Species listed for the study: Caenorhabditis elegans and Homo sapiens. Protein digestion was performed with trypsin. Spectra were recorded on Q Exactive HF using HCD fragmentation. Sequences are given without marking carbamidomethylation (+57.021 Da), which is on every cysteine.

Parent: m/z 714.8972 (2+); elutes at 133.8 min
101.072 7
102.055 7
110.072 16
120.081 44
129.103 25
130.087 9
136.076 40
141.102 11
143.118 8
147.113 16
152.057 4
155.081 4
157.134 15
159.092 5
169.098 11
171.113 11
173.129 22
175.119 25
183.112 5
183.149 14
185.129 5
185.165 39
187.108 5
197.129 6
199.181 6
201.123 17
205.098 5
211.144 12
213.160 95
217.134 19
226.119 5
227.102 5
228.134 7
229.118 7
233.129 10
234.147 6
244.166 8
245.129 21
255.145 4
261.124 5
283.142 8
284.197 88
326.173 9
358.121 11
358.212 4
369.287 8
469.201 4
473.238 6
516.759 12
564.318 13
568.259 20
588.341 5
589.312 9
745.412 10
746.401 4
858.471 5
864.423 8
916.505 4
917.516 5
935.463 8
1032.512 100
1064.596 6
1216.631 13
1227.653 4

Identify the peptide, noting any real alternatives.
LVAIPANADEFIR (0.99)

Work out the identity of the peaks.
* 1032.512 = y9
* 213.160 = b2
* 284.197 = b3
* 120.081 = immonium F
* 185.165 = a2
* 175.119 = y1
* 157.134 = int(AI-CO)
* 183.149 = int(IP-CO)
* 564.318 = y4
* 1216.631 = y11
* 211.144 = int(IP)
* 516.759 = y9²⁺
* 169.098 = int(PA)
* 141.102 = int(PA-CO)
* 171.113 = int(VA)
* 935.463 = y8
* 143.118 = int(VA-CO)
* 283.142 = int(PAN)
* 864.423 = y7
* 102.055 = immonium E
* 185.129 = int(AI)
* 469.201 = int(PANAD)